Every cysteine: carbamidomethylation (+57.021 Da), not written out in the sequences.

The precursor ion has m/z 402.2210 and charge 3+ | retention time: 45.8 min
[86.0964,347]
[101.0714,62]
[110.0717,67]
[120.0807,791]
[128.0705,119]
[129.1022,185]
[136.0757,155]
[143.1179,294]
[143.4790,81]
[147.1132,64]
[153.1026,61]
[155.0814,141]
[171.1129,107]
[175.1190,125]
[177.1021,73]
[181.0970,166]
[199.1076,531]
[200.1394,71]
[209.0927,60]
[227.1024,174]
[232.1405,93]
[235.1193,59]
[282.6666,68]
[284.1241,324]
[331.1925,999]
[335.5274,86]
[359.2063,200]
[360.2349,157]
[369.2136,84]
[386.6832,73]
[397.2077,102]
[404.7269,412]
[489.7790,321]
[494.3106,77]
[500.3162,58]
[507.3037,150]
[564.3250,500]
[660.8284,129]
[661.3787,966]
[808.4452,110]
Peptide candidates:
1) (+26)-EAGLFPGFKGR [highly likely, 85%]
PTMs: an acetaldehyde adduct on the N-terminus; Theoretical neutral mass: 1203.6400 Da; Matched intensity: 81%; Bond coverage: 9 of 10; Protein: Chromosome condensation protein dpy-27 (dpy-27, P48996); Position in protein: 616-626; Taxon: Caenorhabditis elegans; Precursor neutral mass: 1203.641 Da
Peak identities: 86.0964 -> immonium L/I, 120.0807 -> immonium F, 128.0705 -> a1, 143.1179 -> int. GL-CO, 155.0814 -> int. PG, 171.1129 -> int. GL, 175.1190 -> y1, 199.1076 -> a2, 209.0927 -> b2-H2O, 227.1024 -> b2, 232.1405 -> y2, 282.6666 -> y5 2+, 284.1241 -> b3, 331.1925 -> y6 2+, 360.2349 -> y3, 369.2136 -> a4, 397.2077 -> b4, 404.7269 -> y7 2+, 489.7790 -> y9 2+, 507.3037 -> y4, 564.3250 -> y5, 661.3787 -> y6, 808.4452 -> y7

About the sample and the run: The sample originates from Caenorhabditis elegans. The sample: treatment: BS3 cross-linking; dose: 0.5 mM BS3; extract: in-gel trypsin digest of cross-linked bands. Enzymatic digestion was performed using trypsin. Analysis was carried out on Orbitrap Ascend.